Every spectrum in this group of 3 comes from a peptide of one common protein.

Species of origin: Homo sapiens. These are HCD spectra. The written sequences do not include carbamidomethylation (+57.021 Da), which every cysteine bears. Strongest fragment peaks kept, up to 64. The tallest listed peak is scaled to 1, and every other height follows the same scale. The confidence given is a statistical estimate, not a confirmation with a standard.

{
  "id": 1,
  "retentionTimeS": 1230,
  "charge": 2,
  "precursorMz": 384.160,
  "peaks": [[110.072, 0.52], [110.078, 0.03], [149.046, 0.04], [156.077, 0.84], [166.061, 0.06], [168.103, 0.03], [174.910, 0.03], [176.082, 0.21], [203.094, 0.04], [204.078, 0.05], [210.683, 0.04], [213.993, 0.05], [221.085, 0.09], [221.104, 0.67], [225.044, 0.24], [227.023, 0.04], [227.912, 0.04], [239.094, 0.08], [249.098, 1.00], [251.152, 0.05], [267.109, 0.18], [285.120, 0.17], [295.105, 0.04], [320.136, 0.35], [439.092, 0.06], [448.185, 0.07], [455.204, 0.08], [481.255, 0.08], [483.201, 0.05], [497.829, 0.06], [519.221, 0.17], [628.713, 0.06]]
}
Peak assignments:
156.077,y_1
285.120,y_2
448.185,y_3
519.221,y_4
249.098,b_2
320.136,b_3
483.201,b_4
267.109,y_2-H2O
221.104,a_2
455.204,a_4
110.072,imm. H
Candidate peptides:
- (pyro)-QHAYEH, 90%

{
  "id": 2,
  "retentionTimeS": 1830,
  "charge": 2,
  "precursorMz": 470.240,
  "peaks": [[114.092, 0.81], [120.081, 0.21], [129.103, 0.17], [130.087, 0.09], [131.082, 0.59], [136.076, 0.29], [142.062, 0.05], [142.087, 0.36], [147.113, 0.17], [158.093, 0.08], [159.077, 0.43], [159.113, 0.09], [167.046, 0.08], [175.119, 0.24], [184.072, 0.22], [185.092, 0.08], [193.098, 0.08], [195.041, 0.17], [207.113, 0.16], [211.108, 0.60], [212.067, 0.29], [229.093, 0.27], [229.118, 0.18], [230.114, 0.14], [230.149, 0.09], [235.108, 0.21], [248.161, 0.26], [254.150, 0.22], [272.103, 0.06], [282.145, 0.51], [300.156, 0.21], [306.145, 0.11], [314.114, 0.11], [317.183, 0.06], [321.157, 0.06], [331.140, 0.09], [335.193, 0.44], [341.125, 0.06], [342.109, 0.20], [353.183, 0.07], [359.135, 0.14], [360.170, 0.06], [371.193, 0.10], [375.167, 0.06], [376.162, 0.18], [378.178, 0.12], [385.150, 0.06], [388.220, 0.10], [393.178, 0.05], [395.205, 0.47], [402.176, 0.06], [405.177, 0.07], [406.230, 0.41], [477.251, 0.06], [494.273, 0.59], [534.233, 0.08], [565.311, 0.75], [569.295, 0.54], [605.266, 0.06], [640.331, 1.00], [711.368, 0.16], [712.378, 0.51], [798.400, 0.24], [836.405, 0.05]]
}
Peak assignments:
147.113,y_1
248.161,y_2
335.193,y_3
406.230,y_4
569.295,y_5
640.331,y_6
711.368,y_7
798.400,y_8
142.087,b_1
229.118,b_2
300.156,b_3
371.193,b_4
129.103,y_1-H2O
130.087,y_1-NH3
230.149,y_2-H2O
317.183,y_3-H2O
388.220,y_4-H2O
211.108,b_2-H2O
282.145,b_3-H2O
353.183,b_4-H2O
114.092,a_1
131.082,int SA-CO
159.077,int SA
207.113,int AY-CO
230.114,int SAA
235.108,int AY
306.145,int AAY
393.178,int SAAY
136.076,imm. Y
Candidate peptides:
- (ac)-VSAAYASTK, 90%

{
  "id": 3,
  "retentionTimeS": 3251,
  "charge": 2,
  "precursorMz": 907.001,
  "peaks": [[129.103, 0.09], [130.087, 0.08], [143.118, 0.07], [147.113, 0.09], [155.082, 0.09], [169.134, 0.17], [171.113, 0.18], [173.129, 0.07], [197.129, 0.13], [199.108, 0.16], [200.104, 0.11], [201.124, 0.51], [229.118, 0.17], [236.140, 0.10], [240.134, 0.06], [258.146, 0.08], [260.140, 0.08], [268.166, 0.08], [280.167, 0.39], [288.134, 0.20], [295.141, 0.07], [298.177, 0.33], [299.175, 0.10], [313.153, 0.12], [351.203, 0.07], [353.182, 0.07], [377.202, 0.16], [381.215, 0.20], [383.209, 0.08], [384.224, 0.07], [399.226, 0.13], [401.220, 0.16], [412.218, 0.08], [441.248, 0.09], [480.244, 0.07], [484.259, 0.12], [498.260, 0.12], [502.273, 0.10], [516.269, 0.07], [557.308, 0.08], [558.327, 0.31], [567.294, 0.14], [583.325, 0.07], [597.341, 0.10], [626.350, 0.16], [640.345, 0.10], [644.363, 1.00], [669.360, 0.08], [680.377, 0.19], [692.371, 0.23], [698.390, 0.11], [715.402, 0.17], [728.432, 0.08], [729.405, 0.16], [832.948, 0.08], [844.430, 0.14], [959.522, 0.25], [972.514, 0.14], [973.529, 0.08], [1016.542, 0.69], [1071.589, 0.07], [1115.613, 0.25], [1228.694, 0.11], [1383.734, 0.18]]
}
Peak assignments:
147.113,y_1
377.202,y_3
644.363,y_6
715.402,y_7
959.522,y_9
1016.542,y_10
1115.613,y_11
1228.694,y_12
199.108,b_2
298.177,b_3
399.226,b_4
698.390,b_6
129.103,y_1-H2O
130.087,y_1-NH3
258.146,y_2-H2O
626.350,y_6-H2O
280.167,b_3-H2O
381.215,b_4-H2O
567.294,b_5-H2O
680.377,b_6-H2O
171.113,a_2
155.082,int GP
169.134,int PV-CO
173.129,int VT-CO
197.129,int PV
201.124,int VT
260.140,int TW-CO
268.166,int PGI
288.134,int TW
383.209,int TWL-H2O
401.220,int TWL
484.259,int PVTW
498.260,int PGITE
583.325,int PFAPGI
597.341,int PVTWL
Candidate peptides:
- TPVTWLVGPFAPGITEK, 99%

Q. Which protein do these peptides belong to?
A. Perilipin-3 (PLIN3, O60664).

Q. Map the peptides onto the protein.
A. VSAAYASTK (42-50), QHAYEH (248-253), TPVTWLVGPFAPGITEK (412-428).

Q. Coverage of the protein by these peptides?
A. The protein has 434 residues and they cover 32 of them (7%).